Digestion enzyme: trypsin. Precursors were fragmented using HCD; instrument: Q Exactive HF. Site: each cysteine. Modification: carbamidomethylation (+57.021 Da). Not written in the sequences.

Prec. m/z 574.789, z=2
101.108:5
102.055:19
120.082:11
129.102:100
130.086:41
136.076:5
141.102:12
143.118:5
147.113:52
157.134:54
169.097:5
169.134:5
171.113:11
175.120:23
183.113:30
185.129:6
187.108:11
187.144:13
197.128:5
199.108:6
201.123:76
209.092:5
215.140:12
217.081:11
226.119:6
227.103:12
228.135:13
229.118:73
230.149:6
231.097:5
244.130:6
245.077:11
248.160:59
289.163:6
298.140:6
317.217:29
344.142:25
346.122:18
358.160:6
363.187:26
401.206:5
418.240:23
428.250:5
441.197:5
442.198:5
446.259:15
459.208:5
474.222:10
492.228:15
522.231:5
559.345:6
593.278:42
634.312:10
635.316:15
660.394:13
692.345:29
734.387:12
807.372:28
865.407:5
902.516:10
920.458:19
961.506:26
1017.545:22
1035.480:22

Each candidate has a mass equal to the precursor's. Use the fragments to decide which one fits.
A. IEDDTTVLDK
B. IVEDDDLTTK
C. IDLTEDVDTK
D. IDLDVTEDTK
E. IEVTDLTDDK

Pick D, IDLDVTEDTK. Counting the matched b and y ions gives 3 for A, 6 for B, 7 for C, 10 for D and 3 for E.

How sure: 99%
Assignments: Imm-K (101.108), Imm-E (102.055), y1-H2O (129.102), y1-NH3 (130.086), y1 (147.113), a2 (201.123), internal DT (217.081), b2 (229.118), y2-H2O (230.149), internal TE (231.097), internal ED (245.077), y2 (248.160), internal TED (346.122), y3 (363.187), y4-H2O (474.222), y4 (492.228), y5 (593.278), y6 (692.345), y7 (807.372), y8 (920.458), y9 (1035.480)